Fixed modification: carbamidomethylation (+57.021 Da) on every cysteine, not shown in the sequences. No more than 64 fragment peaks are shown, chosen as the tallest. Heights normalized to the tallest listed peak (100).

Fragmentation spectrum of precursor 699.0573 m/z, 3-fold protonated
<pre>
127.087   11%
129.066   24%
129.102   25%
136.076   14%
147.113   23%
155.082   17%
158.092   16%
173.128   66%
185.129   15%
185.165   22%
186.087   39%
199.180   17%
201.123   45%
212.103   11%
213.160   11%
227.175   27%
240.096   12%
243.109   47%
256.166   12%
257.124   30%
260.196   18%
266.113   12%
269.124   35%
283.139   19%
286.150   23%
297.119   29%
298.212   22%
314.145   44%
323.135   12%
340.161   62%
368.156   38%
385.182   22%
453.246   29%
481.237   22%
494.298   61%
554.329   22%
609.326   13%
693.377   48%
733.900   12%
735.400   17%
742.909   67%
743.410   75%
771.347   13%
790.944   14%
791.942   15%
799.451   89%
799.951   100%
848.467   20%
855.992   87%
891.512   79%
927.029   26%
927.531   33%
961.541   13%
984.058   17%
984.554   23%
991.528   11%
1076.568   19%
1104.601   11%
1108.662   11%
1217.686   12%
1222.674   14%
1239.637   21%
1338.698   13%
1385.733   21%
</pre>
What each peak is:
129.066	b2+
129.102	y1-H2O+
136.076	imm Y
147.113	y1+
158.092	AN-CO internal
185.129	AL internal
185.165	LV-CO internal
186.087	AN internal
199.180	LL-CO internal
213.160	LV internal
227.175	LL internal
243.109	b3+
256.166	AAL internal
257.124	ANA internal
260.196	y2+
286.150	a4+
297.119	b4-NH3+
298.212	ALL internal
314.145	b4+
368.156	b5-NH3+
385.182	b5+
481.237	b6-NH3+
494.298	y4+
554.329	y9++
609.326	y5+
693.377	y11++
733.900	y12-H2O++
742.909	y12++
743.410	y12++ isotope
790.944	y13-NH3++
799.451	y13++
799.951	y13++ isotope
855.992	y14++
891.512	y15++
927.029	y16++
927.531	y16++ isotope
984.058	y17++
984.554	y17++ isotope
1222.674	y10+
1385.733	y11+
Ranking: {"GANAALLVYDITRKDSFLK": "very strong"}
Modifications: none
Elemental formula: C95H155N25O28
Measured neutral mass: 2094.150 Da
Residues the ladder does not order: G1-A2, I11-K14, S16-F17

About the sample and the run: The sample is from Homo sapiens. Peptides were generated by digestion with trypsin. Acquired with HCD fragmentation.